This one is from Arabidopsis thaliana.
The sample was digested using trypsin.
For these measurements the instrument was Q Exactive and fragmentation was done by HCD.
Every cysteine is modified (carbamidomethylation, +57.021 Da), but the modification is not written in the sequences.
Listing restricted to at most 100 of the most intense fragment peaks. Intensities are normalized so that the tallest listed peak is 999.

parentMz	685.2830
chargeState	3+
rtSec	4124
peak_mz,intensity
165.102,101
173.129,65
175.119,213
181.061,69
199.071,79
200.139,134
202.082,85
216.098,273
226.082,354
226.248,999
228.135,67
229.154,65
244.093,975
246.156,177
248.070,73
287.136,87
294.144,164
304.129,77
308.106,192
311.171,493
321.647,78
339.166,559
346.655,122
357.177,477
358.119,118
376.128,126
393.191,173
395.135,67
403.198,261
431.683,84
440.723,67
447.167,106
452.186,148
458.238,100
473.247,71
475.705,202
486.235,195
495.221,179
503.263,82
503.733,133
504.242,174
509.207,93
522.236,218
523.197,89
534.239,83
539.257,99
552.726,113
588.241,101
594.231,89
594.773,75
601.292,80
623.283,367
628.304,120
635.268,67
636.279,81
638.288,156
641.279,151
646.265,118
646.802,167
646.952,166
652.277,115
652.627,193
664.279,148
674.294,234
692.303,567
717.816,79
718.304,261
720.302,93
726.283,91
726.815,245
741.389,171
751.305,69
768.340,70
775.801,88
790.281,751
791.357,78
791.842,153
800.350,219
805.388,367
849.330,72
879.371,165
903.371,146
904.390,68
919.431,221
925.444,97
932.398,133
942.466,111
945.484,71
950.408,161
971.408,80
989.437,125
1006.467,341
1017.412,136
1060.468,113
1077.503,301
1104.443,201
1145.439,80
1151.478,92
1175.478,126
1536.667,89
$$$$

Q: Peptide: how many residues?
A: Its length is 17 residues.

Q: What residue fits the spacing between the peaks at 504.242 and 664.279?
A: The peaks are 160.037 apart, matching cysteine (C) with carbamidomethylation with residue mass 160.031.

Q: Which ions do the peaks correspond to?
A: 175.119 is y1; 246.156 is y2; 393.191 is y3; 522.236 is y4; 623.283 is y5; 790.281 is y6; 903.371 is y7; 452.186 is y7++; 1017.412 is y8; 509.207 is y8++; 1104.443 is y9; 552.726 is y9++; 1175.478 is y10; 588.241 is y10++; 652.277 is y11++; 775.801 is y13++; 849.330 is y14++; 244.093 is b2; 357.177 is b3; 504.242 is b4; 664.279 is b5; 751.305 is b6; 879.371 is b7; 950.408 is b8; 1151.478 is b10; 458.238 is y4-CH4SO; 692.303 is y6-H3PO4; 726.283 is y6-CH4SO; 346.655 is y6-H3PO4++; 805.388 is y7-H3PO4; 403.198 is y7-H3PO4++; 919.431 is y8-H3PO4; 1006.467 is y9-H3PO4; 503.733 is y9-H3PO4++; 1077.503 is y10-H3PO4; 539.257 is y10-H3PO4++; 646.802 is y12-H3PO4++; 726.815 is y13-H3PO4++; 800.350 is y14-H3PO4++; 226.082 is b2-H2O; 339.166 is b3-H2O; 486.235 is b4-H2O; 646.265 is b5-H2O; 932.398 is b8-H2O; 216.098 is a2; 636.279 is a5; 652.627 is p-H3PO4+++; 200.139 is internal NI-CO; 202.082 is internal SN; 228.135 is internal NI; 248.070 is internal CS; 287.136 is internal SQA; 308.106 is internal FC; 358.119 is internal CSQ-H2O; 376.128 is internal CSQ; 395.135 is internal NLS[Phospho]; 447.167 is internal CSQA; 523.197 is internal FCSQ

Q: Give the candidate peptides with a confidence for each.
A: ENIFCSQASNLS[Phospho]TEM[Oxidation]AR (firm, 99%)

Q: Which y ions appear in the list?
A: y1, y2, y3, y4, y5, y6, y7, y8, y9, y10, y11, y13 and y14.

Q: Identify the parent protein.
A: Varicose-related protein (VCR, Q9LTT9), residues 807 to 823; number of other genes with the same peptide: 3.